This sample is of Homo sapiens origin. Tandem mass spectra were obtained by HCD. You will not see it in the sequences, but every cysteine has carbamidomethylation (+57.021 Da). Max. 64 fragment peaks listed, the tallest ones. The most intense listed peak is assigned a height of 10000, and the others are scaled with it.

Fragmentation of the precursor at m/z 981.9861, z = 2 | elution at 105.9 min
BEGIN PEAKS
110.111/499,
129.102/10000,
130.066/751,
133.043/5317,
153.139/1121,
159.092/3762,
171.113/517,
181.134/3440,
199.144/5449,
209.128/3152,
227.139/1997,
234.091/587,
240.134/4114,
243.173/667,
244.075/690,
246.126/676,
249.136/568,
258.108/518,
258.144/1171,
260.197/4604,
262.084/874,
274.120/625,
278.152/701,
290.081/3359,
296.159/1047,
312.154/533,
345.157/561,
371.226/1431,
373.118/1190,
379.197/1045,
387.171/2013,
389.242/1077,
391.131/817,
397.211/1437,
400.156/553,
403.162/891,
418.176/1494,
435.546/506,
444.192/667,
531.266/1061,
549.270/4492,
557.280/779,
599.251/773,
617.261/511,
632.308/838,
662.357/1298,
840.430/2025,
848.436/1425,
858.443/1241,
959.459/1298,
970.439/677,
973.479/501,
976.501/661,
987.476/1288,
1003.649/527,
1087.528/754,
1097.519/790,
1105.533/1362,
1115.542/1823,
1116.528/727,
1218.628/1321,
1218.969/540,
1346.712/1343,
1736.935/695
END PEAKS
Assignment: [Acetyl]-ALCTEKLEQWLCEKL
Assignment confidence: 99%
Could also be: none in contention
Error: -0.7 ppm
Share of listed intensity explained: 71%
Species: Homo sapiens
Neutral mass: 1961.958 Da
Assigned peaks: 260.197 = y2, 389.242 = y3, 549.270 = y4, 662.357 = y5, 848.436 = y6, 976.501 = y7, 1105.533 = y8, 1218.628 = y9, 1346.712 = y10, 227.139 = b2, 387.171 = b3, 617.261 = b5, 858.443 = b7, 987.476 = b8, 1115.542 = b9, 243.173 = y2-NH3, 371.226 = y3-H2O, 531.266 = y4-H2O, 959.459 = y7-NH3, 1087.528 = y8-H2O, 209.128 = b2-H2O, 599.251 = b5-H2O, 840.430 = b7-H2O, 1097.519 = b9-H2O, 199.144 = a2, 973.479 = parent-NH3²⁺, 234.091 = internal CT-CO, 240.134 = internal EK-H2O, 244.075 = internal CT-H2O, 246.126 = internal LC-CO, 258.108 = internal EQ, 258.144 = internal EK, 262.084 = internal CT, 274.120 = internal LC, 290.081 = internal CE, 373.118 = internal CTE-H2O, 391.131 = internal CTE, 403.162 = internal LCE, 418.176 = internal CEK, 133.043 = immonium C(cam), 159.092 = immonium W